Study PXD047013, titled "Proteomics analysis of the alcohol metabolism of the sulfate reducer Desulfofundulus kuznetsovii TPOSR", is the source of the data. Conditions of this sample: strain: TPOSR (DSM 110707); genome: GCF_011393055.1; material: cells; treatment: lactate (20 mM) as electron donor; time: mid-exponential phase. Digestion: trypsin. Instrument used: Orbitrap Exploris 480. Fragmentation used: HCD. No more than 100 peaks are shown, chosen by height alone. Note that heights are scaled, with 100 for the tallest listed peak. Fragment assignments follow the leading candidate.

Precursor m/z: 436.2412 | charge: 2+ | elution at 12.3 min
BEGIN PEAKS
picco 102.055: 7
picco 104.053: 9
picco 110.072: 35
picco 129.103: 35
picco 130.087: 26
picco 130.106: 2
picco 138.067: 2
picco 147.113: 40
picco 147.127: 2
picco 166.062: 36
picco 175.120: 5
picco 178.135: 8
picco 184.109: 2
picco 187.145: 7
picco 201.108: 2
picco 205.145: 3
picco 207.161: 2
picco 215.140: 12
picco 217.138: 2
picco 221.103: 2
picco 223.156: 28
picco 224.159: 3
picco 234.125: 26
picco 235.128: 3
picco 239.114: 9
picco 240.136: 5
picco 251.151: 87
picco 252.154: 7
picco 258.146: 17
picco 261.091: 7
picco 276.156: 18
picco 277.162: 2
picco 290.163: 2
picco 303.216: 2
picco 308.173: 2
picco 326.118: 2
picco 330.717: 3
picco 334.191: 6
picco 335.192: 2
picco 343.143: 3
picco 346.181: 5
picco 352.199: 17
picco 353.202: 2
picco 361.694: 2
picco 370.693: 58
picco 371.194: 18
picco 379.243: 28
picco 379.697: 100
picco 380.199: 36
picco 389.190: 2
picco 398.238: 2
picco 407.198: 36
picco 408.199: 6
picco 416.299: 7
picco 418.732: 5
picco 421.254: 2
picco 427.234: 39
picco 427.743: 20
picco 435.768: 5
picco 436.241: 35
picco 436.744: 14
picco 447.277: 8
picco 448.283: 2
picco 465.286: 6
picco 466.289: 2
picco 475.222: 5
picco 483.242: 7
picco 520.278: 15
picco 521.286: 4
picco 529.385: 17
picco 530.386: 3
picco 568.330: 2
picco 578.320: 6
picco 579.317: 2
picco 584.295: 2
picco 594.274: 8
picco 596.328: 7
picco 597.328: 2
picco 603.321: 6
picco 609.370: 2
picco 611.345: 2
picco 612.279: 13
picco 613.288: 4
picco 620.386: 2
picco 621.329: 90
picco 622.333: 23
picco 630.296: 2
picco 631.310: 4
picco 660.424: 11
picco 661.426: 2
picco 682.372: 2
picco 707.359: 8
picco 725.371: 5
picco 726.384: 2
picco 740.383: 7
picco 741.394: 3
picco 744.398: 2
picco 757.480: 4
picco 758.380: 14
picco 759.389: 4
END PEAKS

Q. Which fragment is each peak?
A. {"147.113": "y1+ +K", "276.156": "y2+ +E", "407.198": "y3+ +M", "520.278": "y4+ +I", "621.329": "y5+ +T", "758.380": "y6+ +H", "379.697": "y6++", "251.151": "b2+ +LH", "352.199": "b3+ +T", "465.286": "b4+ +I", "596.328": "b5+ +M", "725.371": "b6+ +E", "129.103": "y1-H2O+", "130.087": "y1-NH3+", "258.146": "y2-H2O+", "389.190": "y3-H2O+", "603.321": "y5-H2O+", "740.383": "y6-H2O+", "370.693": "y6-H2O++", "334.191": "b3-H2O+", "447.277": "b4-H2O+", "578.320": "b5-H2O+", "707.359": "b6-H2O+", "223.156": "a2+", "568.330": "a5+", "427.234": "parent-H2O++", "436.241": "parent++", "187.145": "int. TI-CO", "215.140": "int. TI", "221.103": "int. HT-H2O", "239.114": "int. HT", "261.091": "int. ME", "346.181": "int. TIM", "475.222": "int. TIME", "483.242": "int. HTIM", "102.055": "imm. E", "104.053": "imm. M", "110.072": "imm. H", "130.106": "y1-H2O+ iso1", "224.159": "a2+ iso1", "252.154": "b2+ iso1", "277.162": "y2+ iso1", "335.192": "b3-H2O+ iso1", "353.202": "b3+ iso1", "371.194": "y6-H2O++ iso1", "380.199": "y6++ iso1", "408.199": "y3+ iso1", "436.744": "parent++ iso1", "448.283": "b4-H2O+ iso1", "466.289": "b4+ iso1", "579.317": "b5-H2O+ iso1", "597.328": "b5+ iso1", "622.333": "y5+ iso1", "759.389": "y6+ iso1"}

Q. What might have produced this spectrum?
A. LHTIMEK, 99%